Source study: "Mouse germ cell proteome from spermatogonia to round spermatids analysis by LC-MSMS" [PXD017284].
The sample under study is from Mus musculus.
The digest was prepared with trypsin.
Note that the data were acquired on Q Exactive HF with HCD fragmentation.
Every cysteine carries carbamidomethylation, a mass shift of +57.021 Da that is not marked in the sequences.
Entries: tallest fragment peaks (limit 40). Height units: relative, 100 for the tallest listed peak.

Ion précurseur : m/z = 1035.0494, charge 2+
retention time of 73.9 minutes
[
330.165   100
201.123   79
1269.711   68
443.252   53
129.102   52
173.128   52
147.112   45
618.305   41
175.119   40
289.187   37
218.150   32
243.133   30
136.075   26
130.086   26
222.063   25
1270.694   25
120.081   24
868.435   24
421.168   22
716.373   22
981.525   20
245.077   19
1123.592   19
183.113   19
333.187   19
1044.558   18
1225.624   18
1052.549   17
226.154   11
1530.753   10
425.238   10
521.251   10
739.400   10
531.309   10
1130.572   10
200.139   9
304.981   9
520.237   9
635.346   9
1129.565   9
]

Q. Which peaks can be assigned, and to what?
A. 147.11 [y1], 218.15 [y2], 289.19 [y3], 531.31 [y5], 1044.56 [y10], 1269.71 [y12], 635.35 [y12^2+], 201.12 [b2], 330.17 [b3], 443.25 [b4], 1225.62 [b11], 129.10 [y1-H2O], 130.09 [y1-NH3], 200.14 [y2-H2O], 183.11 [b2-H2O], 425.24 [b4-H2O], 173.13 [a2], 226.15 [int(PK)], 243.13 [int(LE)], 245.08 [int(ED)]

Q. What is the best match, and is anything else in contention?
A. SLELLEDPKAEVVDEIAAK
How sure: 99%
Alternative assignments: nothing close

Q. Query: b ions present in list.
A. b2, b3, b4 and b11.

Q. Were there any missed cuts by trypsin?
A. Cleavage did not occur after K9; the total is 1.

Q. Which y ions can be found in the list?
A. y1, y2, y3, y5, y10 and y12.

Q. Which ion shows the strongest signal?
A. What appears at m/z 330.165 is b3, namely the first 3 residues (SLE), charge 1+.